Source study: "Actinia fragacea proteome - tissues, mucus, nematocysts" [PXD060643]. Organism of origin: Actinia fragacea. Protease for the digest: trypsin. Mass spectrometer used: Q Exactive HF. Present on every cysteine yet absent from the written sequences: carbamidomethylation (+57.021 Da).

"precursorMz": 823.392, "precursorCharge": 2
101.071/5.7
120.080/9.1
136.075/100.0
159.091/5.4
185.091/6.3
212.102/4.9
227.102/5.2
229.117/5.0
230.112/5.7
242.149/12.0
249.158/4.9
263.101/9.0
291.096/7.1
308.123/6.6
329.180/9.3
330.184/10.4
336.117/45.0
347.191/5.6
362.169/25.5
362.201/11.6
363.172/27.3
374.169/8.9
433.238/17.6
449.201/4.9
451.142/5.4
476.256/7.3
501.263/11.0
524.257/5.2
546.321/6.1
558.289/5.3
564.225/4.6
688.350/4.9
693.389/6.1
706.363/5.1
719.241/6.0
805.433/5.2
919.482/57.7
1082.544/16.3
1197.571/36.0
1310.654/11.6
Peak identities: 101.071 is imm(Q); 120.080 is imm(F); 136.075 is imm(Y); 227.102 is internal PE; 229.117 is internal ID; 308.123 is a3; 336.117 is b3; 362.201 is y3; 374.169 is internal PEF; 433.238 is y4; 449.201 is b4; 546.321 is y5; 558.289 is internal PEFIA; 564.225 is b5; 693.389 is y6; 919.482 is y8; 1082.544 is y9; 1197.571 is y10; 1310.654 is y11
Top hit: DGYIDYPEFIASQK (almost certain)
Calculated mass: 1644.7672 Da
Cleavages seen: 8 of 13
Order not fixed by the main ion series: D1-Y3, P7-E8, S12-K14